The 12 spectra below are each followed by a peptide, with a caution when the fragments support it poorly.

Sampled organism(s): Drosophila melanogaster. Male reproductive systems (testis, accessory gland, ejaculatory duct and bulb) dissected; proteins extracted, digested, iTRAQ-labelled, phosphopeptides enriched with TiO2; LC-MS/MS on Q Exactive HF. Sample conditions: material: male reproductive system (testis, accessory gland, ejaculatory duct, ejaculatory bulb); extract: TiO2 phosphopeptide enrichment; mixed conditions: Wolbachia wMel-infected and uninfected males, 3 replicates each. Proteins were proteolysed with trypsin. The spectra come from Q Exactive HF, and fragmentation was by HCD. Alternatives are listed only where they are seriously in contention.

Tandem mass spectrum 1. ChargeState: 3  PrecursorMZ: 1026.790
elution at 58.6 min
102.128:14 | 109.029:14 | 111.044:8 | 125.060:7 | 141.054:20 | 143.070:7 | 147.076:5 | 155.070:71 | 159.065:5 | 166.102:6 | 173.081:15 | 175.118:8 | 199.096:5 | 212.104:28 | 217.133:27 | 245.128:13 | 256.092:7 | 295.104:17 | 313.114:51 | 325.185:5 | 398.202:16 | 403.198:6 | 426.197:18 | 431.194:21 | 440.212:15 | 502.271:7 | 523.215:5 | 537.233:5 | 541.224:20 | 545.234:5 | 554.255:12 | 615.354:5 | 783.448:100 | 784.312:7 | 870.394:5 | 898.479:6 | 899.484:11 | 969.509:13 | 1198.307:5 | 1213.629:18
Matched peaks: 175.118 -> y1; 502.271 -> y4; 615.354 -> y5; 783.448 -> y7; 898.479 -> y8; 969.509 -> y9; 1213.629 -> y11; 256.092 -> b3-H3PO4; 313.114 -> b4-H3PO4; 426.197 -> b5-H3PO4; 541.224 -> b6-H3PO4; 784.312 -> b8-H3PO4; 212.104 -> int(NP); 217.133 -> int(PF-CO); 245.128 -> int(PF); 325.185 -> int(PNL); 431.194 -> int(PFGE); 440.212 -> int(PNLD); 554.255 -> int(PNLDN)
Assignment: (ac)-SGS(ph)GLDENPFGEPNLDNPFADPAIQQAR, possible or (ac)-S(ph)GSGLDENPFGEPNLDNPFADPAIQQAR, unlikely
The peaks do not settle the modification site.
Source protein: Secretory carrier-associated membrane protein (Scamp, Q9NHD7) | Protein's organism: Drosophila melanogaster

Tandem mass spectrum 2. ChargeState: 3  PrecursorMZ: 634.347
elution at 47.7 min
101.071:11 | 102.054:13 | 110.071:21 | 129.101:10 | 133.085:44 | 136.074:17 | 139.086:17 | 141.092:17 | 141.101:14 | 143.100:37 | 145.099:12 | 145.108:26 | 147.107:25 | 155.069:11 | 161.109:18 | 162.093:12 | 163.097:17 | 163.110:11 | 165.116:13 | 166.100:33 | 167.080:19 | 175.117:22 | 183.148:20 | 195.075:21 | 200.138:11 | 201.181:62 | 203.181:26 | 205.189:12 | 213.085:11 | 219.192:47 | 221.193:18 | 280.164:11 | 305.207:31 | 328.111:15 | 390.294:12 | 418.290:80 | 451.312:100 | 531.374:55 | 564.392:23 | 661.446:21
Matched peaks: 451.312 -> y1; 564.392 -> y2; 661.446 -> y3; 418.290 -> b1; 531.374 -> b2; 390.294 -> a1; 328.111 -> int(PDD); 305.207 -> tag ion
Assignment: (itraq8)-ILPDDGSAS(ph)PIK(itraq8), likely or (itraq8)-ILPDDGS(ph)ASPIK(itraq8), unlikely
The peaks do not settle the modification site.
Source protein: Coilin (coil, A1Z7A8) | Protein's organism: Drosophila melanogaster

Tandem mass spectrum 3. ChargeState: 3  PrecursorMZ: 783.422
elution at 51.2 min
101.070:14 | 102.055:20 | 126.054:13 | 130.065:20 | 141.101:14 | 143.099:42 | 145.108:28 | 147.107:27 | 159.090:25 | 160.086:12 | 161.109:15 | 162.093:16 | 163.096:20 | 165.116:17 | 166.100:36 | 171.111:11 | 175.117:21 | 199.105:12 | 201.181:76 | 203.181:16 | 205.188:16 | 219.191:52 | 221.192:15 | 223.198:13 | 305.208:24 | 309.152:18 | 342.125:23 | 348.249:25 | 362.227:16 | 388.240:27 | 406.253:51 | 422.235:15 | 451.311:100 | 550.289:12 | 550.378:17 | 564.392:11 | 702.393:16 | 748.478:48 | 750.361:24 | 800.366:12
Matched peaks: 451.311 -> y1; 550.378 -> y2; 748.478 -> y4; 406.253 -> b1; 750.361 -> b4; 309.152 -> int(PPN); 422.235 -> int(PPNL); 550.289 -> int(PPNLQ); 101.070 -> imm. Q; 159.090 -> imm. W; 305.208 -> tag ion
Assignment: (itraq8)-TPSC(cam)PPNLQWDPTVK(itraq8), probable
Modified residues: an iTRAQ 8-plex tag on the N-terminus, carbamidomethylation on C4 and an iTRAQ 8-plex tag on K15 | Calculated monoisotopic mass: 2347.2456 Da | Cleavages seen: 5 of 14 | Residues whose order the peaks leave open: P2-C4, P5-D11, P12-T13

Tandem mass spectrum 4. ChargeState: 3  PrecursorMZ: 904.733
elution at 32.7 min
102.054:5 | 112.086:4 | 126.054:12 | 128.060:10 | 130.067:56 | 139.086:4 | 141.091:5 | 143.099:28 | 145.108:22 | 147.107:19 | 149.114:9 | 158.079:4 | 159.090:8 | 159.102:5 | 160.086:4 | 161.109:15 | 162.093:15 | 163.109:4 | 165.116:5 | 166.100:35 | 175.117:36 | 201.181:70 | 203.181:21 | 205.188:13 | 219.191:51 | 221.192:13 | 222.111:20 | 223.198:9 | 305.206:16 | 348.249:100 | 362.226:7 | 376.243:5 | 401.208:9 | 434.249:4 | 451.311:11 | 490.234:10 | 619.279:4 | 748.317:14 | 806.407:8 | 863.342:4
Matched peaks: 175.117 -> y1; 490.234 -> y3; 619.279 -> y4; 748.317 -> y5; 863.342 -> y6; 362.226 -> b1; 102.054 -> imm. E; 112.086 -> imm. R-NH3; 159.090 -> imm. W
Assignment: (itraq8)-GK(itraq8)NNS(ph)SLDDDDDEEWER, possible or (itraq8)-GK(itraq8)NNSS(ph)LDDDDDEEWER, possible
The peaks do not settle the modification site.
Source protein: RE14391p (Sec63, Q9VS57) | Protein's organism: Drosophila melanogaster

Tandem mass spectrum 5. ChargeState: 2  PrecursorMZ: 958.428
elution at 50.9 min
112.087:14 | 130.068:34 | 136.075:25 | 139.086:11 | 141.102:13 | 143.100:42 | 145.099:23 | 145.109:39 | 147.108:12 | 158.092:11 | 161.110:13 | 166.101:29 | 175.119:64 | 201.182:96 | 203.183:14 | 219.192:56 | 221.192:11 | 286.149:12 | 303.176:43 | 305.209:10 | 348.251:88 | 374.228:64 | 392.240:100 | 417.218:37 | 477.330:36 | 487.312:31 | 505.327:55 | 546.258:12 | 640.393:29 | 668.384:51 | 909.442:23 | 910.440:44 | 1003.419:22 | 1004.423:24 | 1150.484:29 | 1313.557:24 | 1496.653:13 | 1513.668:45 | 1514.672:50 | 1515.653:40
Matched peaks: 175.119 -> y1; 303.176 -> y2; 417.218 -> y3; 546.258 -> y4; 392.240 -> b1; 505.327 -> b2; 668.384 -> b3; 158.092 -> y1-NH3; 286.149 -> y2-NH3; 1003.419 -> y9-H3PO4; 1150.484 -> y10-H3PO4; 1313.557 -> y11-H3PO4; 487.312 -> b2-H2O; 477.330 -> a2; 640.393 -> a3; 909.442 -> precursor-H3PO4(2+); 112.087 -> imm. R-NH3; 136.075 -> imm. Y; 305.209 -> tag ion; 1004.423 -> y9-H3PO4 13C
Assignment: (itraq8)-SLYFGAMS(ph)EENQR, confident
Modified residues: an iTRAQ 8-plex tag on the N-terminus and phosphorylation on S8 | Calculated monoisotopic mass: 1914.8490 Da | Cleavages seen: 7 of 12 | Residues whose order the peaks leave open: F4-E9

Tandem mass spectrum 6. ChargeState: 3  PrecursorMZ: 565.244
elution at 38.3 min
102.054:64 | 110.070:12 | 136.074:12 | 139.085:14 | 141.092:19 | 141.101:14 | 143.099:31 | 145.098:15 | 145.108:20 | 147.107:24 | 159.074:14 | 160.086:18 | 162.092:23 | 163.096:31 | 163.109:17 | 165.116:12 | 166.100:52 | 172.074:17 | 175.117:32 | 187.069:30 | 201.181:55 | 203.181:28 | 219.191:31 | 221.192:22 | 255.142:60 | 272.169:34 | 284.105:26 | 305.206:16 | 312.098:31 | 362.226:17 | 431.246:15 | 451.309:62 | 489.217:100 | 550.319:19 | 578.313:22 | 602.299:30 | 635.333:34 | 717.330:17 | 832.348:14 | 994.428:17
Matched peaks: 175.117 -> y1; 272.169 -> y2; 489.217 -> y4; 602.299 -> y5; 717.330 -> y6; 832.348 -> y7; 362.226 -> b1; 255.142 -> y2-NH3; 431.246 -> b2-H3PO4; 578.313 -> b3-H3PO4; 635.333 -> b4-H3PO4; 994.428 -> b7-H3PO4; 102.054 -> imm. E
Assignment: (itraq8)-GS(ph)FGEDDLGC(cam)PR, confident
Modified residues: an iTRAQ 8-plex tag on the N-terminus, phosphorylation on S2 and carbamidomethylation on C10 | Calculated monoisotopic mass: 1692.7122 Da | Cleavages seen: 7 of 11 | Source protein: Uncharacterized protein (Dmel\CG2871, Q9W4G9) | Protein's organism: Drosophila melanogaster | Residues whose order the peaks leave open: S2-E5, G9-C10

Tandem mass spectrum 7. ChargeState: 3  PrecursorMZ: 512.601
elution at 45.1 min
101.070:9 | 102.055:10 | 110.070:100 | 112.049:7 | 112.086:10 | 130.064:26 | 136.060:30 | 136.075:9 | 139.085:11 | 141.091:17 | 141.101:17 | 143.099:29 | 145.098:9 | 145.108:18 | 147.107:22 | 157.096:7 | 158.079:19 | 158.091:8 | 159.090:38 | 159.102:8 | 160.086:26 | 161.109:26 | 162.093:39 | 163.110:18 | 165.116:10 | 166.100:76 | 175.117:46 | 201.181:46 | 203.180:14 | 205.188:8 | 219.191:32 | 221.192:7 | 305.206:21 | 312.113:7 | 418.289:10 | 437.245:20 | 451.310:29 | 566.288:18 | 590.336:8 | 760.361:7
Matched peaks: 175.117 -> y1; 437.245 -> y3; 566.288 -> y4; 760.361 -> y6; 418.289 -> b1; 590.336 -> b3; 158.091 -> y1-NH3; 102.055 -> imm. E; 110.070 -> imm. H; 112.086 -> imm. R-NH3; 136.075 -> imm. Y; 159.090 -> imm. W; 305.206 -> tag ion
Assignment: (itraq8)-IGDWGHEYVR, confident
Modified residues: an iTRAQ 8-plex tag on the N-terminus | Calculated monoisotopic mass: 1534.7835 Da | Cleavages seen: 6 of 9 | Source protein: 26S proteasome non-ATPase regulatory subunit 2 (Rpn1, Q9VW54) | Protein's organism: Drosophila melanogaster | Residues whose order the peaks leave open: G2-D3, G5-H6, Y8-V9

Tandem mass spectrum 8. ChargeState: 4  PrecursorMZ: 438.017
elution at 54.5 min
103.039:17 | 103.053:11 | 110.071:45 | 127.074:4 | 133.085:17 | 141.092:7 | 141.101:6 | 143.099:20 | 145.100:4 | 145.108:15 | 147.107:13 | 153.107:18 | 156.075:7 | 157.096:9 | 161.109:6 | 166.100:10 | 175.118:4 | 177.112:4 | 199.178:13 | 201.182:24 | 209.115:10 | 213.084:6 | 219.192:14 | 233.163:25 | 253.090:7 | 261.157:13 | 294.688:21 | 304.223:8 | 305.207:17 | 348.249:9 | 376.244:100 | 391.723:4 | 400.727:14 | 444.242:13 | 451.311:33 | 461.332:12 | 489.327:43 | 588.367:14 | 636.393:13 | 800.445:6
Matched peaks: 451.311 -> y1; 588.367 -> y2; 294.688 -> y2(2+); 800.445 -> y4; 400.727 -> y4(2+); 444.242 -> y5(2+); 376.244 -> b1; 489.327 -> b2; 636.393 -> b3; 391.723 -> y4-H2O(2+); 348.249 -> a1; 461.332 -> a2; 213.084 -> int(PD); 233.163 -> int(LF-CO); 253.090 -> int(DH); 261.157 -> int(LF); 110.071 -> imm. H; 305.207 -> tag ion
Assignment: (itraq8)-ALFIISPDHK(itraq8), confident
Modified residues: an iTRAQ 8-plex tag on the N-terminus and an iTRAQ 8-plex tag on K10 | Calculated monoisotopic mass: 1748.0446 Da | Cleavages seen: 7 of 9 | Residues whose order the peaks leave open: P7-D8

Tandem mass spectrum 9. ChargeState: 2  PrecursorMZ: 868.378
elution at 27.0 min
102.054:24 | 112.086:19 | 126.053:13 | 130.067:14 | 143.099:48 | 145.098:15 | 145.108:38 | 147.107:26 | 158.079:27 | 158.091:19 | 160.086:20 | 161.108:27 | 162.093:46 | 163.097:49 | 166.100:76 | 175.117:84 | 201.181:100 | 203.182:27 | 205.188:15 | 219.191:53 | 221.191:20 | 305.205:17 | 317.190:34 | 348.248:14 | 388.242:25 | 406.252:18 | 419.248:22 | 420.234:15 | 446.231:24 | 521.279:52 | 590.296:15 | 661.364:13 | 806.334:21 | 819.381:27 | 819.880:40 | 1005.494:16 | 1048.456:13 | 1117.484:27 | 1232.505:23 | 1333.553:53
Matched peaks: 175.117 -> y1; 317.190 -> y3; 446.231 -> y4; 806.334 -> y7; 1048.456 -> y9; 406.252 -> b1; 521.279 -> b2; 158.091 -> y1-NH3; 1117.484 -> y10-H3PO4; 1232.505 -> y11-H3PO4; 590.296 -> b3-H3PO4; 819.381 -> precursor-H3PO4(2+); 102.054 -> imm. E; 112.086 -> imm. R-NH3; 819.880 -> precursor-H3PO4(2+) 13C
Assignment: (itraq8)-TDS(ph)ELAC(cam)EEAAR, confident
Modified residues: an iTRAQ 8-plex tag on the N-terminus, phosphorylation on S3 and carbamidomethylation on C7 | Calculated monoisotopic mass: 1734.7438 Da | Cleavages seen: 7 of 11 | Source protein: GH22266p (Dmel\CG13907, Q9W0L6) | Protein's organism: Drosophila melanogaster | Residues whose order the peaks leave open: E4-L5, A6-E8

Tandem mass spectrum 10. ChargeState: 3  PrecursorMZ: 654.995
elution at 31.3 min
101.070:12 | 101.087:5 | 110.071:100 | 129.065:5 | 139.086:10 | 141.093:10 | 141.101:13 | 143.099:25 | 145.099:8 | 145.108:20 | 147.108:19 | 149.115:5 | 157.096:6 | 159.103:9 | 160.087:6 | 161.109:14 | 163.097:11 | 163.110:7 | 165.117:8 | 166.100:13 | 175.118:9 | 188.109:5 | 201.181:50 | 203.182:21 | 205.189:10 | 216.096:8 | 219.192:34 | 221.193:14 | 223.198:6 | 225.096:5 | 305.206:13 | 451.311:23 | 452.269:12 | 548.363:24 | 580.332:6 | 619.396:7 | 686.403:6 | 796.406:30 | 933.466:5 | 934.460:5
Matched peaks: 451.311 -> y1; 548.363 -> y2; 452.269 -> b1; 580.332 -> b2; 796.406 -> b4; 933.466 -> b5; 101.070 -> imm. Q; 110.071 -> imm. H; 305.206 -> tag ion
Assignment: (itraq8)-FQTDHIDSS(ph)PK(itraq8), likely or (itraq8)-FQTDHIDS(ph)SPK(itraq8), unlikely
The peaks do not settle the modification site.
Source protein: Protein meiotic P26 (mei-P26, M9PH32) | Protein's organism: Drosophila melanogaster

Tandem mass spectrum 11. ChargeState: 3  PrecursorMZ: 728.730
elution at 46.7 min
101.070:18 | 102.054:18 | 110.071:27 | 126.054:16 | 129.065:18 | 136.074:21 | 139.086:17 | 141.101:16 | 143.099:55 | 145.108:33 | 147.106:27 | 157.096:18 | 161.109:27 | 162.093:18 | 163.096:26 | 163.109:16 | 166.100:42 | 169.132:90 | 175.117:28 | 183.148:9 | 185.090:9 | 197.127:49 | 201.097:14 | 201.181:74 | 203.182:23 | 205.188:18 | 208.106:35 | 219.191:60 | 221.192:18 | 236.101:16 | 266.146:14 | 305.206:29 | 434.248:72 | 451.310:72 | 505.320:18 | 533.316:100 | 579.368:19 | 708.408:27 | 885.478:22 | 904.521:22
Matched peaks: 451.310 -> y1; 579.368 -> y2; 708.408 -> y3; 904.521 -> y5; 434.248 -> b1; 533.316 -> b2; 885.478 -> b6-H3PO4; 505.320 -> a2; 101.070 -> imm. Q; 102.054 -> imm. E; 305.206 -> tag ion
Assignment: (itraq8)-EVPVSS(ph)PLSPVEQK(itraq8), possible or (itraq8)-EVPVS(ph)SPLSPVEQK(itraq8), unlikely or (itraq8)-EVPVSSPLS(ph)PVEQK(itraq8), unlikely
The peaks do not settle the modification site.

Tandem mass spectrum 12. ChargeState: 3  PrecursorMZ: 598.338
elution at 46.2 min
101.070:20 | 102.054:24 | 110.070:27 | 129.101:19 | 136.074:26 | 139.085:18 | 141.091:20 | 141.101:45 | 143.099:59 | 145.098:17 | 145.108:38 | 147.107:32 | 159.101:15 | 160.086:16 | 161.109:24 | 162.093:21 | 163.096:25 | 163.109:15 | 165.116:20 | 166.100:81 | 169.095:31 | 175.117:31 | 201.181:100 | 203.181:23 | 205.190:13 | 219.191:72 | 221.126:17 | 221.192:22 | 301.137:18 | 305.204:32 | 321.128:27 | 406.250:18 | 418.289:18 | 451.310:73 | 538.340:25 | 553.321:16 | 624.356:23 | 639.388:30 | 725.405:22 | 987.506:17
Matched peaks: 451.310 -> y1; 538.340 -> y2; 639.388 -> y3; 406.250 -> b1; 553.321 -> b2; 624.356 -> b3; 725.405 -> b4
Assignment: (itraq8)-TFATFNPATSK(itraq8), confident
Modified residues: an iTRAQ 8-plex tag on the N-terminus and an iTRAQ 8-plex tag on K11 | Calculated monoisotopic mass: 1791.9981 Da | Cleavages seen: 7 of 10 | Residues whose order the peaks leave open: F5-A8